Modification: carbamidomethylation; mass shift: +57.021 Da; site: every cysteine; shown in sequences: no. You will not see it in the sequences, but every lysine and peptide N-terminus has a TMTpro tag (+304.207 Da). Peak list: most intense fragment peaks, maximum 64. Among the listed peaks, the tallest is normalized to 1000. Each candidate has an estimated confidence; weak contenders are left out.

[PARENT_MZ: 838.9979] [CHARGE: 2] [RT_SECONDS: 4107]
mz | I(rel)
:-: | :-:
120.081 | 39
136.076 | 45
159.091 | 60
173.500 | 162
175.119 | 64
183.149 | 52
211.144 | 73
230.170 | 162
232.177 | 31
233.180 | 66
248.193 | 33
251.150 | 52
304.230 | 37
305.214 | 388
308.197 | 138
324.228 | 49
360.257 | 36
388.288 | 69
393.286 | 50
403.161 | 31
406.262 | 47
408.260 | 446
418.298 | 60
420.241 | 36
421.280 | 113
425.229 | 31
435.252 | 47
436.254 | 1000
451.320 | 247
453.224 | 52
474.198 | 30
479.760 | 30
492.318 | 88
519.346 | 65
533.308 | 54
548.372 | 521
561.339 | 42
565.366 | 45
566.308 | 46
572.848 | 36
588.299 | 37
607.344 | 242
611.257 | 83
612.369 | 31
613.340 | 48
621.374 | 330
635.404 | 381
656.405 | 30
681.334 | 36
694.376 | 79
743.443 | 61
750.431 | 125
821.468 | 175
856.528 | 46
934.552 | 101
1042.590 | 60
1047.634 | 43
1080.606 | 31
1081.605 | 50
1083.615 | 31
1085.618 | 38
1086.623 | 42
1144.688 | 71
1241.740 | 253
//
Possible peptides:
1. MPPLIADSPK: near certain
Modifications: only the fixed ones | Theoretical neutral mass: 1675.9828 Da | Mass error: -0.9 ppm | Explained intensity: 72% | Bond coverage: 9 of 9 | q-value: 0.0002 | Protein match: 5'-AMP-activated protein kinase catalytic subunit alpha-2 (Prkaa2, Q09137) | Species: Rattus norvegicus | Stretches of unproven order: none
Ions assigned: y1 = 451.320, y2 = 548.372, y3 = 635.404, y4 = 750.431, y5 = 821.468, y6 = 934.552, y7 = 1047.634, y8 = 1144.688, y8++ = 572.848, y9 = 1241.740, y9++ = 621.374, b1 = 436.254, b2 = 533.308, b4 = 743.443, b5 = 856.528, b7 = 1042.590, y9-H2O++ = 612.369, a1 = 408.260, int(PL-CO) = 183.149, int(PL) = 211.144, int(PPL) = 308.197, int(PLI) = 324.228, int(PPLI) = 421.280, int(PPLIA) = 492.318, int(PPLIAD) = 607.344, whole tag = 305.214

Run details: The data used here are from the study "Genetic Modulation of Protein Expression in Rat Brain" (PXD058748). The sample was taken from Rattus norvegicus. Sample details: material: whole brain. Protease for the digest: trypsin. Acquisition details: instrument Orbitrap Fusion, fragmentation HCD.